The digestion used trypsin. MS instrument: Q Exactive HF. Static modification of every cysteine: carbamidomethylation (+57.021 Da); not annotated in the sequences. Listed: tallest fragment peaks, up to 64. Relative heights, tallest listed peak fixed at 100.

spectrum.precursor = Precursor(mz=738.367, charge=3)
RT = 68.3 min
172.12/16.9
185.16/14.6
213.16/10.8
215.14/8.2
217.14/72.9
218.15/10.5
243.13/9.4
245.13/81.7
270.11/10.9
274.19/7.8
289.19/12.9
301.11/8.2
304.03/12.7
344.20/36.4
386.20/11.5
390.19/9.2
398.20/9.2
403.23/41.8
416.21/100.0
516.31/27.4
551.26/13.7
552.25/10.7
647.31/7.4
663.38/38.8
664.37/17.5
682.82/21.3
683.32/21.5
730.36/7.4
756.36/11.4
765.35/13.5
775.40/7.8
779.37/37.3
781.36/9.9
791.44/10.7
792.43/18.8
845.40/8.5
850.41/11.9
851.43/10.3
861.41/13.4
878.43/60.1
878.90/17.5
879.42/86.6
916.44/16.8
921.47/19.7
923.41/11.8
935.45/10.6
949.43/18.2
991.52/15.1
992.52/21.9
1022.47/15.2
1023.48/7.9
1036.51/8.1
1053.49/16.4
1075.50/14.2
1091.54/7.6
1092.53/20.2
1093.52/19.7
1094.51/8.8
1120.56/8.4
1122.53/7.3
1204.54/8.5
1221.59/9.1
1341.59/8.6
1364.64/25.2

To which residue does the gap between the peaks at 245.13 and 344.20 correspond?
Spacing 99.07 -> valine (V), residue mass 99.07.

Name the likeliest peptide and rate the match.
MLVLGSTFPDVHADASGVPGDK
ID confidence: 0.99

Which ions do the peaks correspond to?
y4 = 416.21; y8 = 730.36; y9 +D = 845.40; y10 +A = 916.44; y11 +H = 1053.49; y14 +PDV = 1364.64; y14 2+ = 682.82; y15 2+ +F = 756.36; y17 2+ +ST = 850.41; y18 2+ +G = 878.90; y19 2+ +L = 935.45; b2 +ML = 245.13; b3 +V = 344.20; y4-H2O = 398.20; a2 = 217.14; int. PGD = 270.11; y14 2+ M+1 = 683.32

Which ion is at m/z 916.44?
The ion at m/z 916.44 is y10, corresponding to the last 10 residues (ADASGVPGDK), charge 1+.